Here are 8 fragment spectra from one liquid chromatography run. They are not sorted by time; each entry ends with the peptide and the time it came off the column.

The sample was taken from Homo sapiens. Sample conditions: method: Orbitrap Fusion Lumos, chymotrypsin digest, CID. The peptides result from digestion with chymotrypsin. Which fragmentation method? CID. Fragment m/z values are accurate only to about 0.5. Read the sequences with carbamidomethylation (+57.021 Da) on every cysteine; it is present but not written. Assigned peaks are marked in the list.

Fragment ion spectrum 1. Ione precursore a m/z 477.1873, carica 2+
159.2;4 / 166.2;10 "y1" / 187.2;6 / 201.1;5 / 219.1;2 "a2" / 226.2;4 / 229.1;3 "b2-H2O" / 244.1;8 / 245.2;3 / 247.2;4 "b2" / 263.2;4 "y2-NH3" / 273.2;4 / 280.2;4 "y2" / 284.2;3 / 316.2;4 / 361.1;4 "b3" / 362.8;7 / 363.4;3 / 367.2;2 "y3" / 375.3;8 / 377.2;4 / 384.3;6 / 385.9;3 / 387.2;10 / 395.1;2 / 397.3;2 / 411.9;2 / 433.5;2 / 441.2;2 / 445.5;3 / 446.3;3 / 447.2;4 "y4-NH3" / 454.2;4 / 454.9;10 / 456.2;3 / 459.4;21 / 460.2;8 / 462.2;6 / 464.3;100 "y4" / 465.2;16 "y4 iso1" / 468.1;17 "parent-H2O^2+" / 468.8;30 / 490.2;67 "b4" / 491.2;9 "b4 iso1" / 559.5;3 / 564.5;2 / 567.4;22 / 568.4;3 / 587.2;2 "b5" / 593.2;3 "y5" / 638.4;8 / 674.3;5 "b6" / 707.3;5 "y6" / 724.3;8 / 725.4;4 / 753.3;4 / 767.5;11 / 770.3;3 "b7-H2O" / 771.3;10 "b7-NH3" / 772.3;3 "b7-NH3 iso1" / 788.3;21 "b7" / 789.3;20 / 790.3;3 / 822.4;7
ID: DMNEPSNF
Confidence in the match: 0.99
Recorded at 46.3 min

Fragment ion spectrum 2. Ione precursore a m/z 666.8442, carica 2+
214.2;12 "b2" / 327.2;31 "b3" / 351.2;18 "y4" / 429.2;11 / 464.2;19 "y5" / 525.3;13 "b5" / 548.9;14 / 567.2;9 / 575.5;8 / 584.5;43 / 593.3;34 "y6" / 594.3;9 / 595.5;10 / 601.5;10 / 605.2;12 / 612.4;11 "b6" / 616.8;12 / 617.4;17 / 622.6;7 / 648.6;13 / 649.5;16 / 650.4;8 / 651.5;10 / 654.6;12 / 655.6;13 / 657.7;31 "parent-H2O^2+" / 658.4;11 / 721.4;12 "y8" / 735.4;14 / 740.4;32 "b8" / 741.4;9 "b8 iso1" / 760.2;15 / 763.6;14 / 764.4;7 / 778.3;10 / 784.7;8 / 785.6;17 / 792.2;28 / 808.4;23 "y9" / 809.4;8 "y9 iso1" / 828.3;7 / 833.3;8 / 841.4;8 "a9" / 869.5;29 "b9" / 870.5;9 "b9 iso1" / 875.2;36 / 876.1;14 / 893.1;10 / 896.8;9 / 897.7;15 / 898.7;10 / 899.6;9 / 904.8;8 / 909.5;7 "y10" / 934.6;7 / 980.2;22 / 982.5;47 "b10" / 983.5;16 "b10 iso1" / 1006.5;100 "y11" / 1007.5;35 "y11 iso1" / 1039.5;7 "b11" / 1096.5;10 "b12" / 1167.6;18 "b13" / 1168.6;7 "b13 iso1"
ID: VNIPTSGAEIGGAF
Confidence in the match: 0.99
Recorded at 99.5 min

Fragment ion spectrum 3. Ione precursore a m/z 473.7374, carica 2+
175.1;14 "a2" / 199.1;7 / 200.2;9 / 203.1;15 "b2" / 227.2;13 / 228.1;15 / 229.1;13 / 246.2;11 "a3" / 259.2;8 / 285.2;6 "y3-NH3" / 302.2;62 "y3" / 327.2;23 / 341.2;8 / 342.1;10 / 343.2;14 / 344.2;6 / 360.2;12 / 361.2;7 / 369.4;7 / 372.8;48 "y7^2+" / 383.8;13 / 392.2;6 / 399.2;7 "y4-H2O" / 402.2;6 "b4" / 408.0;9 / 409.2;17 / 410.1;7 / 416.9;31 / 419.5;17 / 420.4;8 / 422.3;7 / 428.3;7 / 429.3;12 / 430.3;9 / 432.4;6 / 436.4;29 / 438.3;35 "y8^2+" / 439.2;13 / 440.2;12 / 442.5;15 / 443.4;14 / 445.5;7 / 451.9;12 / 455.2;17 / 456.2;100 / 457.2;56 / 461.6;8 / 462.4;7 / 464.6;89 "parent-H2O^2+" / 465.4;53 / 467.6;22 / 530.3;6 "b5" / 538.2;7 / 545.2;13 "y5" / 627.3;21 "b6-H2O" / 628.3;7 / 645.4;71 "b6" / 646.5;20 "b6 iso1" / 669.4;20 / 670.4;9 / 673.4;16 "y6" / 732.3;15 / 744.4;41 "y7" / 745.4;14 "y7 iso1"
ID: AMAKKDPEG
Confidence in the match: 0.99
Recorded at 0.9 min

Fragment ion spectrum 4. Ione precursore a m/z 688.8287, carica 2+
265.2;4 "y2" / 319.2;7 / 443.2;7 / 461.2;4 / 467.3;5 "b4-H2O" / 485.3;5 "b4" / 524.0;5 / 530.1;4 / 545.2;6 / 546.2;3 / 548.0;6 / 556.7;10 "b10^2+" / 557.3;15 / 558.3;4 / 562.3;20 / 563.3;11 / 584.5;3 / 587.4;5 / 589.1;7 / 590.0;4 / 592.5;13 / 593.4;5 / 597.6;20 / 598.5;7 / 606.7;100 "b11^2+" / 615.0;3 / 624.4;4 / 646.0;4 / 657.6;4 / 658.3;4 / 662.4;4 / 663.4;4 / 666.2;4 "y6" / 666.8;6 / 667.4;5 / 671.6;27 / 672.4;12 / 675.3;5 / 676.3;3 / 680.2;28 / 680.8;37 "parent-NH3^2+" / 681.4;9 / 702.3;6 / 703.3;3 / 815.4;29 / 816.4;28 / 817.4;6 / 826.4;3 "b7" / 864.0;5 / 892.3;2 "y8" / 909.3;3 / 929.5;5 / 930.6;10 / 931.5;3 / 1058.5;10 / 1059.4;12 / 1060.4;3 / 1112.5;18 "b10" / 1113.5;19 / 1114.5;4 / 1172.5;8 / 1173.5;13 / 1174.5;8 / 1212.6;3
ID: SLFHPEDTGQVF
Confidence in the match: 0.99
Recorded at 86.0 min

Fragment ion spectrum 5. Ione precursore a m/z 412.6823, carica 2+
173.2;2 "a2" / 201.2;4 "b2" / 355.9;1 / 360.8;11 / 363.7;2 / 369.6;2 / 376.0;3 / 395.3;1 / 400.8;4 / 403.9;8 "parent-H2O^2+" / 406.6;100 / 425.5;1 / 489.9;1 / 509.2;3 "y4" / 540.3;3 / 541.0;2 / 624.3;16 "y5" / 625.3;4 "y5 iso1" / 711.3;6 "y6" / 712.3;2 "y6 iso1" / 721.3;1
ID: LSDSRCS
Confidence in the match: 0.99
Recorded at 1.7 min

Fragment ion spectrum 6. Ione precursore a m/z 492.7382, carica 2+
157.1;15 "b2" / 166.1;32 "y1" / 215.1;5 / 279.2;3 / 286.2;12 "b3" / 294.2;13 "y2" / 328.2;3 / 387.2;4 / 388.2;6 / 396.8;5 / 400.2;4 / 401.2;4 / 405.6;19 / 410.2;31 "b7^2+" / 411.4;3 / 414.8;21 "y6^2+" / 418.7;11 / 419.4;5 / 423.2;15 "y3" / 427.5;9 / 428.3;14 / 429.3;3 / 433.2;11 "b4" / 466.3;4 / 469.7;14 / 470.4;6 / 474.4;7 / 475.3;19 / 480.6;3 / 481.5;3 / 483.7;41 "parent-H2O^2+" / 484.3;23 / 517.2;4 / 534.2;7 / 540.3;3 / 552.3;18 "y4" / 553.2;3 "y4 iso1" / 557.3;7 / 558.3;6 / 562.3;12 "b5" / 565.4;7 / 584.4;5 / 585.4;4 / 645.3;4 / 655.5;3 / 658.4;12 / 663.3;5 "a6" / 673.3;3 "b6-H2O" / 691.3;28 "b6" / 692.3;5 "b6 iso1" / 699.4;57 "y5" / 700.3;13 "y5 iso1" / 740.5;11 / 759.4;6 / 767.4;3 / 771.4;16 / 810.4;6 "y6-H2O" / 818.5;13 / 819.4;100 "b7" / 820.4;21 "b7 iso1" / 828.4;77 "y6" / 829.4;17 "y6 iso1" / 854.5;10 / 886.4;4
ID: GVEFEEKF
Confidence in the match: 0.99
Recorded at 51.5 min

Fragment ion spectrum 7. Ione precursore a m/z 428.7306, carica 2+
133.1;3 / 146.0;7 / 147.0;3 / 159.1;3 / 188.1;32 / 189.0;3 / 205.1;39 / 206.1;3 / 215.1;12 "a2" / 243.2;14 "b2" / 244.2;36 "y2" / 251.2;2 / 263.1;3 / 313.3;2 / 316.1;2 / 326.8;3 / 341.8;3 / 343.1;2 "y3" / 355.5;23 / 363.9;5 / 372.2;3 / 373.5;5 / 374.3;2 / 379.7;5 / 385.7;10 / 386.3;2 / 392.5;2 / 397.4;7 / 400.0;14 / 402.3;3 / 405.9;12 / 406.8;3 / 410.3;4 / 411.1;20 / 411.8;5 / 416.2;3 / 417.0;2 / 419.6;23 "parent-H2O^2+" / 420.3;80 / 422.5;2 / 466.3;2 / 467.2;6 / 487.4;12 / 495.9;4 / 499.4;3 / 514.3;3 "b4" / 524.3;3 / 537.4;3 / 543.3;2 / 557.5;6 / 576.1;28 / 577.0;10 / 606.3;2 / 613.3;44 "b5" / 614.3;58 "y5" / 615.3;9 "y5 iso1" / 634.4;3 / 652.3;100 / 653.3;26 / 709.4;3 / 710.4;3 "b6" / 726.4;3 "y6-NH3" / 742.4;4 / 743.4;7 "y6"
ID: LEDRVPQ
Confidence in the match: 0.99
Recorded at 20.9 min

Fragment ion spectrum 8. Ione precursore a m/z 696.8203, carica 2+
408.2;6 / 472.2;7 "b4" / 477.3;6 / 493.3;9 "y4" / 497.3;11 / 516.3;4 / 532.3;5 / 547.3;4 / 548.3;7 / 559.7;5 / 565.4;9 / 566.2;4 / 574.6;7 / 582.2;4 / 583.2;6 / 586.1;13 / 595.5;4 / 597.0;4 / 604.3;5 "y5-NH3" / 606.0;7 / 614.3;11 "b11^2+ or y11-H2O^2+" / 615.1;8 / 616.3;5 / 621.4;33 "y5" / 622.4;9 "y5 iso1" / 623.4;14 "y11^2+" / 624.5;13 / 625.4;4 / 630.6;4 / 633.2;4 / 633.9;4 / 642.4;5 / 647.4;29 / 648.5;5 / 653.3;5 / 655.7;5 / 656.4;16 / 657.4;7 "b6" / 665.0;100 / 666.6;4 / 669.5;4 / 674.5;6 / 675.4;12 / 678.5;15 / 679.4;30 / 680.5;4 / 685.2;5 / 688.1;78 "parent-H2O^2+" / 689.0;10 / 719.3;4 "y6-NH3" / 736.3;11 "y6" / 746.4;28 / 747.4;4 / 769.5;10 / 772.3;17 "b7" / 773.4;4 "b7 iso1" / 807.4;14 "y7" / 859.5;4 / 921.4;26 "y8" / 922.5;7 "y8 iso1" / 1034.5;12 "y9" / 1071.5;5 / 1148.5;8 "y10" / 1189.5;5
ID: M[Oxidation]PNLNADQRNGF
Confidence in the match: 0.99
Recorded at 32.4 min